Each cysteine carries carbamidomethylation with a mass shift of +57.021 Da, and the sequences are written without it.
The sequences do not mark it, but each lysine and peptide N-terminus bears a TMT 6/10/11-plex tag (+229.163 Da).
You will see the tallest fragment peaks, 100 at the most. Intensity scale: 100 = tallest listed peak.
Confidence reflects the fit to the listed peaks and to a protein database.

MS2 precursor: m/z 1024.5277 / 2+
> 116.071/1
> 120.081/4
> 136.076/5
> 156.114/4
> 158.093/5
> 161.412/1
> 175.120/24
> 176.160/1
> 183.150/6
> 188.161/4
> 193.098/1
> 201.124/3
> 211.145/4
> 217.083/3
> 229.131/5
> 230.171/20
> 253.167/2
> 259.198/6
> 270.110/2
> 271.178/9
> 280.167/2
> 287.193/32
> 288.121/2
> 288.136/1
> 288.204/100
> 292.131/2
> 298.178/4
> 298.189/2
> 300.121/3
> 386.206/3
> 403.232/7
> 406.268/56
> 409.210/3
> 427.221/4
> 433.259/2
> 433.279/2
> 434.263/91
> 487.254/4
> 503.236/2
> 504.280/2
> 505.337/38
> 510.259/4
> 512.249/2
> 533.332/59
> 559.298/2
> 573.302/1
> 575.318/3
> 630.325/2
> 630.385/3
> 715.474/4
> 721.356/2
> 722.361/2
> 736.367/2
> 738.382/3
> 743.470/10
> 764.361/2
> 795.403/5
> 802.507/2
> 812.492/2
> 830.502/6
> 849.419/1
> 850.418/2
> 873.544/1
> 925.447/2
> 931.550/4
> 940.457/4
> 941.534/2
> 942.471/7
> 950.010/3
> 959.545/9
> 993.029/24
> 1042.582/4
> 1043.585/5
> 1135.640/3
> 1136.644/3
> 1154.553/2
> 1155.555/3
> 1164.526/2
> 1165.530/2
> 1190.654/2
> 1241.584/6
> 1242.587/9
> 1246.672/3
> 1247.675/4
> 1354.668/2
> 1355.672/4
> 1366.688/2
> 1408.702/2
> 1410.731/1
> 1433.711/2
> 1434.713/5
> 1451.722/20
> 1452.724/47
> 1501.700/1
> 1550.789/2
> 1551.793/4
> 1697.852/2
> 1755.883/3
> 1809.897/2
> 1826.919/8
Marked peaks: 175.120 (y1 +R), 288.204 (y2 +L), 403.232 (y3 +D), 504.280 (y4 +T), 575.318 (y5 +A), 738.382 (y6 +Y), 795.403 (y7 +G), 942.471 (y8 +F), 287.193 (b1 +G), 434.263 (b2 +F), 533.332 (b3 +V), 630.385 (b4 +P), 743.470 (b5 +L), 830.502 (b6 +S), 959.545 (b7 +E), 158.093 (y1-NH3), 271.178 (y2-NH3), 386.206 (y3-NH3), 487.254 (y4-NH3), 721.356 (y6-NH3), 925.447 (y8-NH3), 1154.553 (y10-CH4SO), 1241.584 (y11-CH4SO), 1354.668 (y12-CH4SO), 1451.722 (y13-CH4SO), 1550.789 (y14-CH4SO), 1697.852 (y15-CH4SO), 812.492 (b6-H2O), 941.534 (b7-H2O), 1042.582 (b8-CH4SO), 1246.672 (b10-CH4SO), 259.198 (a1), 406.268 (a2), 505.337 (a3), 715.474 (a5), 802.507 (a6), 931.550 (a7), 183.150 (internal PL-CO), 201.124 (internal LS), 211.145 (internal PL), 217.083 (internal SE), 270.110 (internal ATD-H2O), 280.167 (internal PLS-H2O), 288.121 (internal ATD), 292.131 (internal GYA), 298.178 (internal PLS), 427.221 (internal PLSE), 120.081 (imm F), 136.076 (imm Y), 230.171 (whole tag), 1043.585 (b8-CH4SO M+1), 1242.587 (y11-CH4SO M+1), 1247.675 (b10-CH4SO M+1)
Assignment: GFVPLSEM(+15.99)FGYATDLR (prob. 0.99)
PTMs: oxidation on M8 | Elemental formula: C91[13C]4H143N20[15N]O27S | Monoisotopic mass: 2047.0288 Da | Intensity explained: 77% | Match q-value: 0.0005 | Source protein: Elongation factor G (fusA, B8G1W3) | Residues: 643-658 | Neutral mass: 2047.041 Da

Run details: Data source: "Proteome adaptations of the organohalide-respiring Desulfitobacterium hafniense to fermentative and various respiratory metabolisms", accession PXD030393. The specimen is from Desulfitobacterium hafniense DCB-2. The sample: strain: DCB-2; material: cells; extract: OFF-Gel peptide fraction; fraction: 02. The peptides result from digestion with trypsin. Fragmentation: HCD; instrument: Orbitrap Fusion Lumos.